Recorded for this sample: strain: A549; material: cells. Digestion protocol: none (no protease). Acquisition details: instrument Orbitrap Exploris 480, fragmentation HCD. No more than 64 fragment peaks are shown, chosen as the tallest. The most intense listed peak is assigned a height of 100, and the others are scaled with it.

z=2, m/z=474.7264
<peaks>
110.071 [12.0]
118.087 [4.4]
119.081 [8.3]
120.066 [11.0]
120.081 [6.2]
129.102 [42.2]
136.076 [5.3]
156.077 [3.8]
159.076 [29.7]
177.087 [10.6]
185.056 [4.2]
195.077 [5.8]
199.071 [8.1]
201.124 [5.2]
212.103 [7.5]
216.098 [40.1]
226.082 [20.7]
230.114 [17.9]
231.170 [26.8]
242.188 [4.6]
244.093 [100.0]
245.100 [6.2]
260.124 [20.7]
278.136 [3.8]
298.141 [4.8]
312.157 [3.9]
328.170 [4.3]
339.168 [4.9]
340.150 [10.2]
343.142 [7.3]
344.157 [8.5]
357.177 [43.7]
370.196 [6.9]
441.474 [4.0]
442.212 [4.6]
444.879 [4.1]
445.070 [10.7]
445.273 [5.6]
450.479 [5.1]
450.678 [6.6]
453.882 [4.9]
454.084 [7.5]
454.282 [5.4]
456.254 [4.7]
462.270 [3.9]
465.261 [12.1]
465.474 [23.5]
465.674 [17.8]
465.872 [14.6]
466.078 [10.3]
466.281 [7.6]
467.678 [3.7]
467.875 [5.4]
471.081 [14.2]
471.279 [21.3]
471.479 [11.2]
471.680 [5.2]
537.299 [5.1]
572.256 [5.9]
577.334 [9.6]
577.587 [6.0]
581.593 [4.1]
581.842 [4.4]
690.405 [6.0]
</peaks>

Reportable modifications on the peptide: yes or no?
No modification to report.

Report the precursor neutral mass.
947.438 Da, from (m/z − 1.00728) × 2.

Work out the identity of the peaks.
120.066 -> y1 +T | 177.087 -> y2 +G | 278.136 -> y3 +T | 230.114 -> b2 +TQ | 344.157 -> b3 +N | 572.256 -> b5 +PM | 159.076 -> y2-H2O | 260.124 -> y3-H2O | 212.103 -> b2-H2O

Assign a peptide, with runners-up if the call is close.
TQNPMVTGT (confidence 99%)